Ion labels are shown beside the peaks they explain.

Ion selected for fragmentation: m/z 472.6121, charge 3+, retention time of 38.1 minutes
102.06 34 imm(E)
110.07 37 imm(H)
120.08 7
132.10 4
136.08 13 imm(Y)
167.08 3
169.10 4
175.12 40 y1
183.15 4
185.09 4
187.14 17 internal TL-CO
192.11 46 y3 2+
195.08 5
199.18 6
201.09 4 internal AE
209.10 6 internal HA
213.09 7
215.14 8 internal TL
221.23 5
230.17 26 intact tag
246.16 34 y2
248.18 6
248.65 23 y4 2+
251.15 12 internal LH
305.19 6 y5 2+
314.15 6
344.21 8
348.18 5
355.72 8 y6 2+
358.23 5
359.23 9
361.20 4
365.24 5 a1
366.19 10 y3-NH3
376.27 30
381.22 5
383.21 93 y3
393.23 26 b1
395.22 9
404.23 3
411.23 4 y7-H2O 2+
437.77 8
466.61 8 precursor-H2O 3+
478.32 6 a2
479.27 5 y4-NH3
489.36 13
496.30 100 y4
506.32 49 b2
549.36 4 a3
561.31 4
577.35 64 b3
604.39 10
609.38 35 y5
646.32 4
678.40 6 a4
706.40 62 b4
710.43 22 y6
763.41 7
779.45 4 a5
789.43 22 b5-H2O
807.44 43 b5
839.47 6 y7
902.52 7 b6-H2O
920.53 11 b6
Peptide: [+229.1629]-YLAETLLHAR (0.99)
Formula: C62[13C]4H107N16[15N]O17; Error: +0.7 ppm; Intensity explained: 83%; Neutral mass: 1414.814 Da; Order taken from the database: none

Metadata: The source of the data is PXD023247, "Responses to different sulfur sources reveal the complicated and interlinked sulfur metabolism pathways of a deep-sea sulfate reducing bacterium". Material from Oceanidesulfovibrio marinus was analysed. Conditions of this sample: run type: fraction series; strain: CS1; material: cells. Digestion was done with trypsin. Run on Q Exactive Plus, fragmented with HCD.